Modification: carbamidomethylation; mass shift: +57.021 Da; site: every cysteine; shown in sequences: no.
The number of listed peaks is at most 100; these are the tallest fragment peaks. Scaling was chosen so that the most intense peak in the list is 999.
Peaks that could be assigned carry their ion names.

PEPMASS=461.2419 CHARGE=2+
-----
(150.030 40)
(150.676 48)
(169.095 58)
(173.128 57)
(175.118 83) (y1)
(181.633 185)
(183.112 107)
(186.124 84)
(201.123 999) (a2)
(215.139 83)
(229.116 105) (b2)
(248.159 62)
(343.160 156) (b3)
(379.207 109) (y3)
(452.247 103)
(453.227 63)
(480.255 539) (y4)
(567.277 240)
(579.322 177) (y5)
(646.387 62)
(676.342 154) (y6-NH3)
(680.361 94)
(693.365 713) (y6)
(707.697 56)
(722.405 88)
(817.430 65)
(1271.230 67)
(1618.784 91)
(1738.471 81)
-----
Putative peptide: DINVTGFR [0.99]
PTMs: none; Calculated monoisotopic mass: 920.4716 Da; Mass error: -2.5 ppm; Matched intensity: 64%; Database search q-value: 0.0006; From protein: Protein SYG1 (SYG1, P40528); Position in protein: 276-283; Order not fixed by the main ion series: D1-I2, G6-F7

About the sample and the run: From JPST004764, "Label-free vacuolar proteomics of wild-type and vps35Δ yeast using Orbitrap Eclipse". Taxon: Saccharomyces cerevisiae. Conditions of this sample: strain: BY4741; material: isolated vacuoles; genotype: vps35 deletion; time: stationary phase. Protein cleavage by trypsin. The measurements used Orbitrap Eclipse as the mass spectrometer and HCD for fragmentation.